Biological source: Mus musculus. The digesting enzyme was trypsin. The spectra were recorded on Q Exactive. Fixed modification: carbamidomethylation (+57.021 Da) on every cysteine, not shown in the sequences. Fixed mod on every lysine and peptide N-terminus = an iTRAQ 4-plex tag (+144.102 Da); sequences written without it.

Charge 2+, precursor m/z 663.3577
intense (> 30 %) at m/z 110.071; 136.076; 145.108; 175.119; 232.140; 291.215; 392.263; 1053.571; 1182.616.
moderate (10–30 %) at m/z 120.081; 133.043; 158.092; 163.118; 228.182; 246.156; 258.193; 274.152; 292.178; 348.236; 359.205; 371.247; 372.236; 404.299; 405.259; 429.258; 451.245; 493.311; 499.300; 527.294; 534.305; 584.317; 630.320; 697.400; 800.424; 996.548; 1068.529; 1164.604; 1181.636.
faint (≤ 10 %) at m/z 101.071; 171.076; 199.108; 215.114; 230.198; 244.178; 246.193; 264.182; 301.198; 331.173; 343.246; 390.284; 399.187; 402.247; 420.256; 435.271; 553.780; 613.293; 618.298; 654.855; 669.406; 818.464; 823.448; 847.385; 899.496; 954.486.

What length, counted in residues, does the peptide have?
Residues: 9.

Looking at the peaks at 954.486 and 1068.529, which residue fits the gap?
The two peaks differ by 114.043; this matches asparagine (N), residue mass 114.043.

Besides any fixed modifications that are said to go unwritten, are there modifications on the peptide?
Modifications to report: none.

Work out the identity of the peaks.
291.22: y1
145.11: intact tag
392.26: y2
493.31: y3
1068.53: y8
372.24: b2
133.04: C(cam) immonium
258.19: b1
823.45: y6
230.20: a1
654.86: parent-17(2+)
954.49: y7

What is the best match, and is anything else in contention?
1) INMCGLTTK - very strong

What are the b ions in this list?
b1 and b2.